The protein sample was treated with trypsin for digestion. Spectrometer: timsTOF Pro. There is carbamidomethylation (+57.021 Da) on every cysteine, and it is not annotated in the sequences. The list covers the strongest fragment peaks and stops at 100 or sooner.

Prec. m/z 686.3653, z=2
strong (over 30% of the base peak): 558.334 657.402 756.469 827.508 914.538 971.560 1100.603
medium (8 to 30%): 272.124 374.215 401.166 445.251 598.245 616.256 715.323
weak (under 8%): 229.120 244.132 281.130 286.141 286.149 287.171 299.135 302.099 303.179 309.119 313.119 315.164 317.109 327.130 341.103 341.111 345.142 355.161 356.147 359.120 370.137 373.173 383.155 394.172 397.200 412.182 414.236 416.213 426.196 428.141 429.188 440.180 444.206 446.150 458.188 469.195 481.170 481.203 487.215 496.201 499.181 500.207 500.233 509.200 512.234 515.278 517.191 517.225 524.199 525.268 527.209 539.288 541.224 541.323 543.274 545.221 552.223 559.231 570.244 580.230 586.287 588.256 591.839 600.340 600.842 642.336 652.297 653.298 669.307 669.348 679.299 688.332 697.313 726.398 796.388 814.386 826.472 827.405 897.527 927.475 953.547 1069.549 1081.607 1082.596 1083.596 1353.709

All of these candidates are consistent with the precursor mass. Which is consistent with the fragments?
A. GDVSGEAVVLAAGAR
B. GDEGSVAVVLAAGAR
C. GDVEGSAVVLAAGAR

Candidate C. For the b and y ions, the match counts are 16 for A, 17 for B and 20 for C.

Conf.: 99%
Ion assignments: internal VE at 229.120, a3 at 244.132, b3 at 272.124, internal VEG at 286.141, y3-NH3 at 286.149, y3 at 303.179, internal GSAV at 315.164, internal EGSA at 345.142, a4 at 373.173, y4 at 374.215, b4-H2O at 383.155, b4 at 401.166, b5-H2O at 440.180, y5 at 445.251, b5 at 458.188, a6 at 517.225, b6-H2O at 527.209, b6 at 545.221, y6 at 558.334, b7-H2O at 598.245, y13^2 at 600.340, y13^2+i at 600.842, b7 at 616.256, y7 at 657.402, b8-H2O at 697.313, b8 at 715.323, y8 at 756.469, b9-H2O at 796.388, b9 at 814.386, y9 at 827.508, y10 at 914.538, b10 at 927.475, y11-H2O at 953.547, y11 at 971.560, b12 at 1069.549, y12-H2O at 1082.596, y12 at 1100.603